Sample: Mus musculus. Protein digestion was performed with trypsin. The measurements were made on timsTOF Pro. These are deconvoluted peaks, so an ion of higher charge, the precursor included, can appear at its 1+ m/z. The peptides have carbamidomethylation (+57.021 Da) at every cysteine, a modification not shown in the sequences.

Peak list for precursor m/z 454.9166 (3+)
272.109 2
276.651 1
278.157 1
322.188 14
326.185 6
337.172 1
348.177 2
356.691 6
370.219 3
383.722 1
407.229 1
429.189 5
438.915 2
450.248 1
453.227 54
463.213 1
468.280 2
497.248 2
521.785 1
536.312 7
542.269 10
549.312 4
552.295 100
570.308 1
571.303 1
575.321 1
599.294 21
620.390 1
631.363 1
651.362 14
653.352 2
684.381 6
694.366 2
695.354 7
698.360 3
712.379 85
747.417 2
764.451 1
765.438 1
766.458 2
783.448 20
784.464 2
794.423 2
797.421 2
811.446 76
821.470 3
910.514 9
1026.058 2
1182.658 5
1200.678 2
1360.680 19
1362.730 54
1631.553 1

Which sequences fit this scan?
YQHIGLVVMFR
How sure: 99%

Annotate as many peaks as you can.
276.651 (y4²⁺), 322.188 (y2), 326.185 (y5²⁺), 348.177 (b6-NH3²⁺), 356.691 (b6²⁺), 429.189 (b3), 453.227 (y3), 536.312 (y9²⁺), 542.269 (b4), 552.295 (y4), 599.294 (b5), 651.362 (y5), 684.381 (a6), 694.366 (b6-H2O), 695.354 (b6-NH3), 712.379 (b6), 747.417 (y6-NH3), 764.451 (y6), 783.448 (a7), 794.423 (b7-NH3), 811.446 (b7), 821.470 (y7), 910.514 (b8), 1362.730 (prec)

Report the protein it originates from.
Integrin alpha-M (Itgam, P05555), residues 426 to 436 (not unique: other genes encoding it, 7).

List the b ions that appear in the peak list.
b3, b4, b5, b6, b7 and b8.

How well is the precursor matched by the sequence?
theoretical_mz=454.9165; error=+0.1 ppm.